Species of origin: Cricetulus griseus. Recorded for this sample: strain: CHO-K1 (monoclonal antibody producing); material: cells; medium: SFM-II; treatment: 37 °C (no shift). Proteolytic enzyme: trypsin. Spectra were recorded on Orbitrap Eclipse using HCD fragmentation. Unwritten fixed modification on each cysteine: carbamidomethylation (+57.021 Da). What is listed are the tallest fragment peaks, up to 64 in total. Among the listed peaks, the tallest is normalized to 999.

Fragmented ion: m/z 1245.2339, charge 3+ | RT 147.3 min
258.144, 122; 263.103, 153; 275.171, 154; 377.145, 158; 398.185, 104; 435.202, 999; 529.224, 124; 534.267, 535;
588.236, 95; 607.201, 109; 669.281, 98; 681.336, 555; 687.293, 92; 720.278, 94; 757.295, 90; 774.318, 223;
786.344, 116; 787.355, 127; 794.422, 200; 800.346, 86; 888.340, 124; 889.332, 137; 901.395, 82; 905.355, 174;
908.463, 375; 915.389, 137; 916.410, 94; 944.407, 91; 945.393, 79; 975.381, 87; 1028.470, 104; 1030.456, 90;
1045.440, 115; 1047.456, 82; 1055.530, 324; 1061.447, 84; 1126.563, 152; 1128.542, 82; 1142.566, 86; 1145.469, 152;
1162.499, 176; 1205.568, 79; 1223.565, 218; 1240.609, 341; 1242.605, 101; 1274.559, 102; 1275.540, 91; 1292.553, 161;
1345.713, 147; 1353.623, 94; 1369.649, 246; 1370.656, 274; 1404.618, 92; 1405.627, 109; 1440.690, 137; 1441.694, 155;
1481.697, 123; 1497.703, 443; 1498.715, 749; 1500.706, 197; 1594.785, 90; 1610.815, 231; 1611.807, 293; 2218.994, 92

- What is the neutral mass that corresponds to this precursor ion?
  3732.680 Da, calculated as (m/z − 1.00728) × 3.

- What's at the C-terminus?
  Lysine (K).

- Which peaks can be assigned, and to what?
  y2 (275.171), y3 (435.202), y4 (534.267), y5 (681.336), y6 (794.422), y7 (908.463), y8 (1055.530), y9 (1126.563), y10 (1240.609), y11 (1369.649), y12 (1440.690), y13 (1497.703), y14 (1610.815), b2 (263.103), b3 (377.145), b5 (588.236), b6 (774.318), b7 (905.355), b10 (1162.499), b12 (1404.618), y2-NH3 (258.144), y10-NH3 (1223.565), b6-NH3 (757.295), b7-NH3 (888.340), b10-NH3 (1145.469), b19-H2O (2218.994), PNWM internal (529.224), PNWMSA internal (687.293), y11 M+1 (1370.656), b12 M+1 (1405.627), y12 M+1 (1441.694), y13 M+1 (1498.715), y14 M+1 (1611.807)

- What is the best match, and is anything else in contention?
  DFNPNWMSAVEILDDDNFLGAENAFNLFVCQK [99%]

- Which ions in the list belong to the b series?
  b2, b3, b5, b6, b7, b10 and b12.

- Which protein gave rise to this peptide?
  DNA damage-binding protein 1 (Ddb1, A0A9J7FL88), residues 960 to 991.

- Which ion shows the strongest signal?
  m/z 435.202 = y3; the last 3 residues (CQK), charge 1+.